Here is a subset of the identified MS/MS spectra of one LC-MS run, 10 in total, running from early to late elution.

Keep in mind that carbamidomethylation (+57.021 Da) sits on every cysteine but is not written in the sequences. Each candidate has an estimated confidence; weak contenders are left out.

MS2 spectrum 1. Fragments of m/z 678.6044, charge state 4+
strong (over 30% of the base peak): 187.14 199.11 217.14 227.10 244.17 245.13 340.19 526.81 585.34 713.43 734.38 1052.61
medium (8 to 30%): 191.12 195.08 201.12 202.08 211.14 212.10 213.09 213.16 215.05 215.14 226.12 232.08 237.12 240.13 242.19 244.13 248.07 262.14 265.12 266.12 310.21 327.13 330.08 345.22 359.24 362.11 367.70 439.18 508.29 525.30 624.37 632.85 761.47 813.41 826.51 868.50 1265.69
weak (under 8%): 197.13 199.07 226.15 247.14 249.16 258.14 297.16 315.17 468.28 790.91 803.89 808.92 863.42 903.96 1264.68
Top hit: LMADKPIVFACSNPDPEIKPELAR
Posterior probability: 90%
Calculated mass: 2710.3822 Da
Peak labels: 359.24 = y3, 585.34 = y5, 713.43 = y6, 826.51 = y7, 1052.61 = y9, 526.81 = y9²⁺, 1264.68 = y11, 632.85 = y11²⁺, 813.41 = y14²⁺, 245.13 = b2, 868.50 = b8, 508.29 = b9²⁺, 217.14 = a2, 310.21 = int PIV, 315.17 = int ADK, 327.13 = int NPD, 340.19 = int PEI, 362.11 = int CSN, 439.18 = int PDPE, 468.28 = int PEIK

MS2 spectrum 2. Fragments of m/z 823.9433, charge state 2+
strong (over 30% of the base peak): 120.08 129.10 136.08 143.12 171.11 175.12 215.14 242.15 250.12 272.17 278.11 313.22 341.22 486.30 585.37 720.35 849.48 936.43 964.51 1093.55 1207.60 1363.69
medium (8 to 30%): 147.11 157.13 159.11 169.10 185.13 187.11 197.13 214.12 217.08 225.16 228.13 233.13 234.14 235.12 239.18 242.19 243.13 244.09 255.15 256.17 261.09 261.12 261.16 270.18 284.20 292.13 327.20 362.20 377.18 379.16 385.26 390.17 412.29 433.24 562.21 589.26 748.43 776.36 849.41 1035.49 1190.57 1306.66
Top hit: VALGVNEDTYVTLPR
Posterior probability: 99%
Calculated mass: 1645.8675 Da
Peak labels: 175.12 = y1, 272.17 = y2, 385.26 = y3, 486.30 = y4, 585.37 = y5, 748.43 = y6, 849.48 = y7, 964.51 = y8, 1093.55 = y9, 1207.60 = y10, 1306.66 = y11, 1363.69 = y12, 171.11 = b2, 284.20 = b3, 341.22 = b4, 255.15 = y2-NH3, 1190.57 = y10-NH3, 143.12 = a2, 313.22 = a4, 157.13 = int AL-CO, 185.13 = int AL, 197.13 = int TL-H2O, 214.12 = int VN, 215.14 = int TL, 217.08 = int DT, 242.15 = int ALG, 244.09 = int NE, 270.18 = int LGV, 136.08 = imm(Y)

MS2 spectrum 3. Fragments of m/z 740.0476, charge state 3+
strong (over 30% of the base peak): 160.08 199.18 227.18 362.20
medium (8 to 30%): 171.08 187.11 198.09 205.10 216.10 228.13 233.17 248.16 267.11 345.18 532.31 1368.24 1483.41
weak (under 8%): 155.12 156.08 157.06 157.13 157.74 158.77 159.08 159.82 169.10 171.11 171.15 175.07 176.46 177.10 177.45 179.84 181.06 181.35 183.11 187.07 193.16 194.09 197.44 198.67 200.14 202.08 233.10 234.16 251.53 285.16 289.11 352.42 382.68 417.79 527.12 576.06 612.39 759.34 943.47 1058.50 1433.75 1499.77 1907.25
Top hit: MTFIHELADVQSSNIGINTK
Posterior probability: 90%
Calculated mass: 2217.1100 Da
Peak labels: 248.16 = y2, 362.20 = y3, 532.31 = y5, 233.10 = b2, 943.47 = b8, 1058.50 = b9, 345.18 = y3-NH3, 205.10 = a2

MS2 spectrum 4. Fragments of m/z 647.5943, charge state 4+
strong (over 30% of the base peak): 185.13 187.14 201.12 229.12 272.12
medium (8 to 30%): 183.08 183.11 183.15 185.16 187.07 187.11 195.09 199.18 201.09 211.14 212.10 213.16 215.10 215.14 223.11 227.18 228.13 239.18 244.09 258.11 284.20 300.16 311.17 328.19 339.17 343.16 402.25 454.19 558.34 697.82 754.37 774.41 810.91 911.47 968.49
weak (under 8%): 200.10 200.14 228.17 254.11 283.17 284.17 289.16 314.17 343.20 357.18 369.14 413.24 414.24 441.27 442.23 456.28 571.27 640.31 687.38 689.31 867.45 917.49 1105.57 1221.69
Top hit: ALVEAGVDVLLIDSSHGHSEGVLNR
Posterior probability: 99%
Calculated mass: 2586.3402 Da
Peak labels: 289.16 = y2, 402.25 = y3, 558.34 = y5, 687.38 = y6, 774.41 = y7, 911.47 = y8, 968.49 = y9, 640.31 = y12²⁺, 697.82 = y13²⁺, 754.37 = y14²⁺, 810.91 = y15²⁺, 867.45 = y16²⁺, 185.13 = b2, 284.20 = b3, 413.24 = b4, 689.31 = y13-NH3²⁺, 228.13 = int AGV, 258.11 = int EAG, 272.12 = int GVD, 300.16 = int VEA, 314.17 = int VDV, 328.19 = int DVL, 343.16 = int AGVD, 357.18 = int VEAG, 441.27 = int DVLL

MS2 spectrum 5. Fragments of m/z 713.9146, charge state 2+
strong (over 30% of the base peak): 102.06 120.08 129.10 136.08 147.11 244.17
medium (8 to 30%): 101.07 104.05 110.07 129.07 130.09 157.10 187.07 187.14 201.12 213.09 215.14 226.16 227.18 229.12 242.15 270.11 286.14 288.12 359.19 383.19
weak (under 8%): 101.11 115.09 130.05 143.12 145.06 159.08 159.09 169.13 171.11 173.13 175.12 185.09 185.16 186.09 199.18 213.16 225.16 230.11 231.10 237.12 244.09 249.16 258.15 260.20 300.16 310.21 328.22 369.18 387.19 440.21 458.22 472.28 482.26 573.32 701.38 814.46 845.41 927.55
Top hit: VGETLLLQTLDPK
Posterior probability: 99%
Calculated mass: 1425.8079 Da
Peak labels: 147.11 = y1, 244.17 = y2, 359.19 = y3, 472.28 = y4, 573.32 = y5, 701.38 = y6, 814.46 = y7, 927.55 = y8, 157.10 = b2, 286.14 = b3, 387.19 = b4, 130.09 = y1-NH3, 226.16 = y2-H2O, 369.18 = b4-H2O, 482.26 = b5-H2O, 129.10 = a2, 258.15 = a3, 270.11 = int GET-H2O, 288.12 = int GET, 310.21 = int TLL-H2O, 328.22 = int TLL, 458.22 = int QTLD, 101.07 = imm(Q), 101.11 = imm(K), 102.06 = imm(E)

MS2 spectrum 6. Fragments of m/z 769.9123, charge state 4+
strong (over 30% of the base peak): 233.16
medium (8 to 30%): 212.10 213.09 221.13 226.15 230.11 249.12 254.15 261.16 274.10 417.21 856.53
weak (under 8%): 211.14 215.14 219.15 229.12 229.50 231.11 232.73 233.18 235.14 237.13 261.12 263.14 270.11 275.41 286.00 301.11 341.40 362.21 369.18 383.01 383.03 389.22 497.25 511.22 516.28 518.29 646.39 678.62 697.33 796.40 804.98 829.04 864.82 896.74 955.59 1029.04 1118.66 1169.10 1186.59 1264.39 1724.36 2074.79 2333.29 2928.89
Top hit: FLTQPYHVAEVFTGDPGVYVPLKETLR
Posterior probability: 90%
Calculated mass: 3075.6070 Da
Peak labels: 518.29 = y4, 646.39 = y5, 856.53 = y7, 955.59 = y8, 1118.66 = y9, 261.16 = b2, 362.21 = b3, 1186.59 = b10, 233.16 = a2, 211.14 = int PL, 212.10 = int TQ-H2O, 213.09 = int DP, 215.14 = int LT, 221.13 = int FT-CO, 229.12 = int EV, 230.11 = int TQ, 231.11 = int FT-H2O, 235.14 = int VY-CO, 237.13 = int HV, 249.12 = int FT, 254.15 = int PGV, 261.12 = int PY, 263.14 = int VY, 270.11 = int GDP, 274.10 = int TGD, 369.18 = int DPGV, 417.21 = int PGVY, 497.25 = int PYHV, 516.28 = int PGVYV, 697.33 = int PYHVAE

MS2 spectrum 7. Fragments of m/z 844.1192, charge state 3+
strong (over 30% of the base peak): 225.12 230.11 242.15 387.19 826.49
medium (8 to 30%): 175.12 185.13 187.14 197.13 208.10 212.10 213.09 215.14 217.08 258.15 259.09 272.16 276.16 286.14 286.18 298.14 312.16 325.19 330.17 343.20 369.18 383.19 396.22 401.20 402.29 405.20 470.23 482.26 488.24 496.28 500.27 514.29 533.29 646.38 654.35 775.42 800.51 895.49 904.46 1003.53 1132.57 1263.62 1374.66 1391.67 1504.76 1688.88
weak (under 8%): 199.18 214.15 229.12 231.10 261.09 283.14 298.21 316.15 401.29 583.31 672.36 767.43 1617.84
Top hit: IQTAVDTIALLQMEVEELKEEK
Posterior probability: 99%
Calculated mass: 2529.3248 Da
Peak labels: 276.16 = y2, 405.20 = y3, 533.29 = y4, 646.38 = y5, 775.42 = y6, 904.46 = y7, 1003.53 = y8, 1132.57 = y9, 1263.62 = y10, 1391.67 = y11, 1504.76 = y12, 1617.84 = y13, 1688.88 = y14, 242.15 = b2, 343.20 = b3, 258.15 = y2-H2O, 387.19 = y3-H2O, 1374.66 = y11-NH3, 225.12 = b2-NH3, 325.19 = b3-H2O, 396.22 = b4-H2O, 496.28 = b5-NH3, 895.49 = b9-H2O, 214.15 = a2, 185.13 = int IA, 187.14 = int TI-CO, 197.13 = int TI-H2O, 212.10 = int QT-H2O, 215.14 = int TI, 217.08 = int DT, 229.12 = int EV, 230.11 = int QT, 231.10 = int EE-CO, 259.09 = int EE, 261.09 = int ME, 272.16 = int TAV, 286.14 = int AVD, 286.18 = int TIA, 298.14 = int VDT-H2O, 298.21 = int IAL, 312.16 = int DTI-H2O, 316.15 = int VDT, 330.17 = int DTI, 401.20 = int DTIA, 500.27 = int EELK

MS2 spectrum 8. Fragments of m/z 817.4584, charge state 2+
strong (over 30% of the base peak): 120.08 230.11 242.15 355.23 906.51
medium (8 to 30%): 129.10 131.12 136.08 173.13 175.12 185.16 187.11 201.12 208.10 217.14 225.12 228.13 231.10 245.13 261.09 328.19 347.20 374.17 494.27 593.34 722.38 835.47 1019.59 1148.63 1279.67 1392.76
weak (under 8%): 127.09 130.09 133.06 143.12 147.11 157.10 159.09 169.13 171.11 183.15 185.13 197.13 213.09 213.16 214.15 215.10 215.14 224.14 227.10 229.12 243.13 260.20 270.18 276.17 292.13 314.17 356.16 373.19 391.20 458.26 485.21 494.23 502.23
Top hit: LQLMEIALEVFATR
Posterior probability: 99%
Calculated mass: 1632.8909 Da
Peak labels: 175.12 = y1, 276.17 = y2, 347.20 = y3, 494.27 = y4, 593.34 = y5, 722.38 = y6, 835.47 = y7, 906.51 = y8, 1019.59 = y9, 1148.63 = y10, 1279.67 = y11, 1392.76 = y12, 242.15 = b2, 355.23 = b3, 224.14 = b2-H2O, 225.12 = b2-NH3, 214.15 = a2, 185.13 = int IA, 201.12 = int EV-CO, 215.14 = int EI-CO, 217.14 = int LM-CO, 229.12 = int EV, 243.13 = int EI, 245.13 = int LM, 261.09 = int ME, 314.17 = int EIA, 356.16 = int LME-H2O, 373.19 = int QLM, 374.17 = int LME, 502.23 = int QLME, 120.08 = imm(F)

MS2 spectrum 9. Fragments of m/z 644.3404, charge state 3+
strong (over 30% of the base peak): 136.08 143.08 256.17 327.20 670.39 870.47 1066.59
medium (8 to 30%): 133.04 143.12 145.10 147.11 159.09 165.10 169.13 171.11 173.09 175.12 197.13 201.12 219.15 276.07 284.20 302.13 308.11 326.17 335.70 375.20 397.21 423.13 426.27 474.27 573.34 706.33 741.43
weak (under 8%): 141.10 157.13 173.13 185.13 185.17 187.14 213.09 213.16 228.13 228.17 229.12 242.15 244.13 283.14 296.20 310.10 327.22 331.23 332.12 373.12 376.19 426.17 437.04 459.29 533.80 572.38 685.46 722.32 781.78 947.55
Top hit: TAEYWAVYFDLLQAIK
Posterior probability: 99%
Calculated mass: 1929.9877 Da
Peak labels: 147.11 = y1, 331.23 = y3, 459.29 = y4, 572.38 = y5, 685.46 = y6, 947.55 = y8, 173.09 = b2, 302.13 = b3, 722.32 = b6, 145.10 = a2, 136.08 = imm(Y), 159.09 = imm(W)

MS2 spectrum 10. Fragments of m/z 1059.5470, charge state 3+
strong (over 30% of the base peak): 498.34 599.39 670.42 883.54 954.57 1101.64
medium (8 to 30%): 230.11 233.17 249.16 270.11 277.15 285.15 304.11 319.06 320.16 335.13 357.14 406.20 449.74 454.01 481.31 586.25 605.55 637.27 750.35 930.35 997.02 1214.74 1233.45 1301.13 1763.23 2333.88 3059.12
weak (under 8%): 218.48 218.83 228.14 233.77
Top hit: LYEMNVVISDTAEYGNYLFANVATPLLR
Posterior probability: 90%
Calculated mass: 3175.5900 Da
Peak labels: 498.34 = y4, 599.39 = y5, 670.42 = y6, 883.54 = y8, 954.57 = y9, 1101.64 = y10, 1214.74 = y11, 277.15 = b2, 406.20 = b3, 750.35 = b6, 481.31 = y4-NH3, 249.16 = a2, 285.15 = int ANV, 304.11 = int SDT, 335.13 = int YGN

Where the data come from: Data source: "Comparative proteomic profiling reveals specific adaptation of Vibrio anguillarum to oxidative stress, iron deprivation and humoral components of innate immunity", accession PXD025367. The specimen is from Vibrio anguillarum. The sample was digested using trypsin. Fragment spectra were generated by HCD and measured on Q Exactive.